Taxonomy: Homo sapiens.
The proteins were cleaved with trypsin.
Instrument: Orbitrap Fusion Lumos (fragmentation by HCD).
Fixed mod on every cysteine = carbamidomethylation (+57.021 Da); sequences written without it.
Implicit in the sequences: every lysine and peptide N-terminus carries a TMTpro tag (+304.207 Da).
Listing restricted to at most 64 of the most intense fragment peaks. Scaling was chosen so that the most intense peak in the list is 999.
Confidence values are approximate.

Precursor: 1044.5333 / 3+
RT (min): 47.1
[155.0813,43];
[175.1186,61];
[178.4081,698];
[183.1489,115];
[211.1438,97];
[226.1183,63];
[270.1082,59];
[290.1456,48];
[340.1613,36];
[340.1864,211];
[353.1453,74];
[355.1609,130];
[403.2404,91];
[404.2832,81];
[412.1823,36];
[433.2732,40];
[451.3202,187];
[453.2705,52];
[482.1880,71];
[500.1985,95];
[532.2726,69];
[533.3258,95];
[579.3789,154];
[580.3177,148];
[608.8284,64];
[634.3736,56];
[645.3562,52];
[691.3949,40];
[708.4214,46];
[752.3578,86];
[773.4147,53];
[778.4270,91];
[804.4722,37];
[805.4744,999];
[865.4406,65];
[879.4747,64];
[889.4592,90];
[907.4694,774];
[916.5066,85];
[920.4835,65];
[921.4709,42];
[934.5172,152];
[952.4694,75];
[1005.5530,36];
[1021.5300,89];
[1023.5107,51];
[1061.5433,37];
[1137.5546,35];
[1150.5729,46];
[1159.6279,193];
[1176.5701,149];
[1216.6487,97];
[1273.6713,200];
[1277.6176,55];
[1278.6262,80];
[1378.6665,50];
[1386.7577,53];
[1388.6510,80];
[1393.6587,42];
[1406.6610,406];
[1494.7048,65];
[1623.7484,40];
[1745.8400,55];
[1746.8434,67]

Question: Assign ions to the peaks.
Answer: y1 = 451.3202 | y2 = 579.3789 | y3 = 708.4214 | y4 = 805.4744 | y4++ = 403.2404 | y5 = 934.5172 | y6 = 1005.5530 | y8 = 1159.6279 | y8++ = 580.3177 | y9 = 1216.6487 | y9++ = 608.8284 | y10 = 1273.6713 | y11 = 1386.7577 | b1 = 404.2832 | b2 = 533.3258 | b3 = 634.3736 | b4 = 691.3949 | b5 = 778.4270 | b6 = 907.4694 | b8 = 1061.5433 | b9 = 1176.5701 | b10 = 1277.6176 | b11 = 1406.6610 | b14 = 1745.8400 | y5-H2O = 916.5066 | b6-H2O = 889.4592 | b11-H2O = 1388.6510 | a6 = 879.4747 | a11 = 1378.6665 | internal PG = 155.0813 | internal PL-CO = 183.1489 | internal PL = 211.1438 | internal PGA = 226.1183 | internal PGD = 270.1082 | internal EPL = 340.1864 | internal PEQ = 355.1609 | internal PLEL = 453.2705 | internal PGDTE = 500.1985 | b10 13C = 1278.6262 | b14 13C = 1746.8434

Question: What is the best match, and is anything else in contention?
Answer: VETGSEPGDTEPLELGGPGAEPEQK
Confidence: 99%

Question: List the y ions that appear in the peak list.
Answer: y1, y2, y3, y4, y5, y6, y8, y9, y10 and y11.

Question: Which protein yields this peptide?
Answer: Hypoxia up-regulated protein 1 (HYOU1, Q9Y4L1), residues 960 to 984.

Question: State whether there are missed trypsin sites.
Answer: None were missed.